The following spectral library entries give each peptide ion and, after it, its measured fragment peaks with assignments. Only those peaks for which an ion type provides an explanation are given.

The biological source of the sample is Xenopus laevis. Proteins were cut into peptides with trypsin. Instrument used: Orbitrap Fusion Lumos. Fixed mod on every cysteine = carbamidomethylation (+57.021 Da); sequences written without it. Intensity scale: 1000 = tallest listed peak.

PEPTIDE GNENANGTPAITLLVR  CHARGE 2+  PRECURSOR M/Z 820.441
102.055 46 (imm E);
155.045 130 (b2-NH3);
158.092 61 (y1-NH3);
169.098 38 (internal PA);
172.071 451 (b2);
175.119 343 (y1);
186.087 115 (internal NA);
226.082 129 (internal NE-H2O);
243.108 83 (internal ANG);
244.092 200 (internal NE);
273.118 56 (a3);
274.187 184 (y2);
282.181 50 (internal PAI);
283.103 44 (b3-H2O);
284.087 158 (b3-NH3);
297.119 48 (internal ENA-H2O);
301.114 196 (b3);
315.128 39 (internal ENA);
387.271 154 (y3);
398.130 134 (b4-NH3);
415.158 64 (b4);
469.169 168 (b5-NH3);
486.194 205 (b5);
500.356 65 (y4);
583.213 86 (b6-NH3);
601.404 234 (y5);
640.234 55 (b7-NH3);
714.490 70 (y6);
741.280 84 (b8-NH3);
785.530 40 (y7);
882.577 1000 (y8);
983.625 101 (y9);
1040.646 288 (y10);
1154.688 281 (y11);
1225.720 118 (y12)
Estimated confidence: high

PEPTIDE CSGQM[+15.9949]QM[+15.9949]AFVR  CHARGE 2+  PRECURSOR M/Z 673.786
101.071 93 (imm Q);
112.086 50 (imm R-NH3);
133.043 462 (a1);
145.059 68 (internal SG);
158.092 81 (y1-NH3);
175.119 1000 (y1);
186.087 146 (internal GQ);
220.075 416 (a2);
230.059 106 (b2-H2O);
248.070 457 (b2);
273.120 77 (internal SGQ);
274.187 390 (y2);
276.100 80 (internal QM[+15.9949]);
287.082 152 (b3-H2O);
305.092 215 (b3);
421.256 278 (y3);
433.149 163 (b4);
492.293 324 (y4);
639.330 171 (y5);
703.390 150 (y6-CH4SO);
767.391 149 (y6);
850.419 206 (y7-CH4SO);
914.433 116 (y7)
Estimated confidence: high